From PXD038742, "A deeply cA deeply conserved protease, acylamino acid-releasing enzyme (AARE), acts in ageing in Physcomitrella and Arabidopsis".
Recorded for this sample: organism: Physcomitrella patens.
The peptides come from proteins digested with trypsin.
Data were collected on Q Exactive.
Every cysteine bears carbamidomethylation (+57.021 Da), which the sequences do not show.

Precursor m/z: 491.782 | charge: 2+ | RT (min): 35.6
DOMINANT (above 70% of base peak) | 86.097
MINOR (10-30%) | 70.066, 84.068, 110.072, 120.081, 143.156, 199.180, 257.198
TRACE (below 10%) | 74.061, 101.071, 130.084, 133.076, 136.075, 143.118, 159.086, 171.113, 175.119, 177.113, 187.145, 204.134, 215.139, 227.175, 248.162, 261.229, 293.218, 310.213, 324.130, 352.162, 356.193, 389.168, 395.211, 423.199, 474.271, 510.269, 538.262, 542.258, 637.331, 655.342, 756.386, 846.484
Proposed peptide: ILTLADHVT (0.99)
Elemental formula: C44H75N11O14 | Calculated monoisotopic mass: 981.5495 Da | Cleavages seen: 4 of 8 | Protein: 50S ribosomal protein L14 (LOC112279481, A0A2K1LBP7) | Neutral mass: 981.549 Da | Residues whose order the peaks leave open: A5-D6, H7-T9
Matched peaks:
mz,ion
74.06,immonium T
86.10,immonium L/I
110.07,immonium H
187.15,int. LT-CO
199.18,a2
215.14,int. LT
227.18,b2
310.21,b3-H2O
324.13,int. ADH
352.16,int. DHV
356.19,y3
423.20,int. ADHV
542.26,y5
637.33,y6-H2O
655.34,y6
756.39,y7